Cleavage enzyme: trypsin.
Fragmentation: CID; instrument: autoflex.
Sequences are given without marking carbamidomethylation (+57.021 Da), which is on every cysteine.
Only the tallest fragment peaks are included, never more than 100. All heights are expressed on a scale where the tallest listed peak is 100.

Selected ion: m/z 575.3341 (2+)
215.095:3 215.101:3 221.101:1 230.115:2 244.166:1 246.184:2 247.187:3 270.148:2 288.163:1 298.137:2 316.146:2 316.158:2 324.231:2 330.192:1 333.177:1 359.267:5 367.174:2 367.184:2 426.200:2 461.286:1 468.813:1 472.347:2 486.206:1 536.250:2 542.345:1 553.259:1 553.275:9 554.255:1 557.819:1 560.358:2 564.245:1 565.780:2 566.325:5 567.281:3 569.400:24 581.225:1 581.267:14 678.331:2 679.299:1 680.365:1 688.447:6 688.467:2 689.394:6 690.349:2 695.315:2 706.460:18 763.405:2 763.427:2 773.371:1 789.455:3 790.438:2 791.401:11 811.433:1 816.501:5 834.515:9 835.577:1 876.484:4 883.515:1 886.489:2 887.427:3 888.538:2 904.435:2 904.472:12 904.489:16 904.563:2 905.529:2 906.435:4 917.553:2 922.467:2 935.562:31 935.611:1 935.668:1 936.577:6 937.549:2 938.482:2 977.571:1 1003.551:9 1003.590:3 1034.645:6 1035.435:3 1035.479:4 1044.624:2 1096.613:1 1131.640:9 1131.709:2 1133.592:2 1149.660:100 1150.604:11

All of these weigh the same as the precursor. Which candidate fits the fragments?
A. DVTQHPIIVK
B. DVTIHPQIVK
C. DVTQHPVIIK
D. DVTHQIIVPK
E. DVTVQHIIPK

Which one? A, DVTQHPIIVK.

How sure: 0.99
Fragment annotation:
y2 246.184
y3 359.267
y4 472.347
y5 569.400
y6 706.460
y7 834.515
y8 935.562
y9 1034.645
b2 215.101
b3 316.146
b5 581.267
b6 678.331
b7 791.401
b8 904.489
b9 1003.551
y8-H2O 917.553
b3-H2O 298.137
b4-H2O 426.200
b5-NH3 564.245
b8-H2O 886.489
a5 553.275
a7 763.405
parent-H2O²⁺ 566.325
parent 1149.660
internal TQH 367.174
internal HPII 461.286